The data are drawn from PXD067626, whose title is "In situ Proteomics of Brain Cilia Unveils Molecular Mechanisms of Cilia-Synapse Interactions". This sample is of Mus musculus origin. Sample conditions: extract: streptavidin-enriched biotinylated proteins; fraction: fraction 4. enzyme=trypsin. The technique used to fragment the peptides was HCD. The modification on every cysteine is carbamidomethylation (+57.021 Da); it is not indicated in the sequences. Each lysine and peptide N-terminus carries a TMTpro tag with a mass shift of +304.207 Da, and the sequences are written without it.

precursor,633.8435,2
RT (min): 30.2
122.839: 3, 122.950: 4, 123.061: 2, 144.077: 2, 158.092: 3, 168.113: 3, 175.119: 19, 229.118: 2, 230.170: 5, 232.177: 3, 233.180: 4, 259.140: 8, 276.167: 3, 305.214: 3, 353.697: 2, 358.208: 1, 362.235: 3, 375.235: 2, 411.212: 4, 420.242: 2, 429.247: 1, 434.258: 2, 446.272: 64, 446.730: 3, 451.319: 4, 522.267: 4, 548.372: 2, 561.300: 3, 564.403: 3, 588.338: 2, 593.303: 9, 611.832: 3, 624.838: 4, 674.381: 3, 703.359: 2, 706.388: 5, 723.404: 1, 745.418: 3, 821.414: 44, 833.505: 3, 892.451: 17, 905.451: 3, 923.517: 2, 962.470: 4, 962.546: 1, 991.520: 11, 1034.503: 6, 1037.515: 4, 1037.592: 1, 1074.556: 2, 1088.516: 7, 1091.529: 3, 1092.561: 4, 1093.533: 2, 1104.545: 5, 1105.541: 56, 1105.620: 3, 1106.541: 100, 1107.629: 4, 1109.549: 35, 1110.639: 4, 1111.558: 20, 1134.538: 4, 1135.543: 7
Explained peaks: 175.119 = y1 +R | 276.167 = y2 +T | 375.235 = y3 +V | 446.272 = y4 +A | 561.300 = y5 +D | 674.381 = y6 +L | 745.418 = y7 +A | 905.451 = y8 +C | 362.235 = b1 +G | 522.267 = b2 +C | 593.303 = b3 +A | 706.388 = b4 +L | 821.414 = b5 +D | 892.451 = b6 +A | 991.520 = b7 +V | 1092.561 = b8 +T | 158.092 = y1-NH3 | 259.140 = y2-NH3 | 358.208 = y3-NH3 | 429.247 = y4-NH3 | 1074.556 = b8-H2O | 624.838 = p-H2O++ | 305.214 = cleaved tag
Rank 1: GCALDAVTR, very high
Mods: only the fixed ones
Elemental formula: C46[13C]7H92N14[15N]2O17S
Cleavages seen: 8 of 8
Peptide ends: one end was not made by the enzyme